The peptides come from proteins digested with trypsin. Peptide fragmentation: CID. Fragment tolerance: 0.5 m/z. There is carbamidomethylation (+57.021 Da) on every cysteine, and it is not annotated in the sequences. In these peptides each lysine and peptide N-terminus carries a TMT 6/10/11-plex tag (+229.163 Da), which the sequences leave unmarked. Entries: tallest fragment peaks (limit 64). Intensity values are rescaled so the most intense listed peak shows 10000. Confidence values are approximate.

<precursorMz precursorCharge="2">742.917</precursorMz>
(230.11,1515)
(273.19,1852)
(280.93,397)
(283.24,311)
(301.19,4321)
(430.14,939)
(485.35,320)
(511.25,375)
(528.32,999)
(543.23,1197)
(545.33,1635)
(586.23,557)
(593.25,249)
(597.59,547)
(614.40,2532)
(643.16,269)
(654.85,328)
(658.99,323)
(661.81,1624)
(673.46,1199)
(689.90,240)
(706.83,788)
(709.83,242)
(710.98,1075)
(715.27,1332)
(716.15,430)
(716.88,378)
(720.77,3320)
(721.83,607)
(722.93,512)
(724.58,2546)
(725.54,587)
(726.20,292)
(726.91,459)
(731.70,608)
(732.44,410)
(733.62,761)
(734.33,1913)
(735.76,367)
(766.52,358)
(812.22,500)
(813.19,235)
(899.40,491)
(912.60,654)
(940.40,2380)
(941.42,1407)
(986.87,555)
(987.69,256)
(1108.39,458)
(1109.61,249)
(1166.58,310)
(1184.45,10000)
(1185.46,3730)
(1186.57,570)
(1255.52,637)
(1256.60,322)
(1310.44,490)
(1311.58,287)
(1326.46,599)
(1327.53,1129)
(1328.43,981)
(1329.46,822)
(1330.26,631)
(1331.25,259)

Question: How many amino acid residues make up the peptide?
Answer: 13 amino acid residues.

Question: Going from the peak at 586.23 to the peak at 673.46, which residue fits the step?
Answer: The distance between the peaks is 87.23, which fits the residue mass of serine (S), 87.03.

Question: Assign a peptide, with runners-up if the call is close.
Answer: APTSSAPVPATTR (99%)

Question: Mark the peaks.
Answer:
273.19  a1+
301.19  b1+
430.14  y4-H2O+
528.32  y5-NH3+
545.33  y5+
586.23  b4+
673.46  b5+
899.40  y9+
912.60  a8+
940.40  b8+
941.42  b8+ iso1
1166.58  y12-H2O+
1184.45  y12+
1185.46  y12+ iso1

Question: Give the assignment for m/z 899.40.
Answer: The peak at m/z 899.40 is assigned to y9+, which represents the last 9 residues (SAPVPATTR), charge 1+.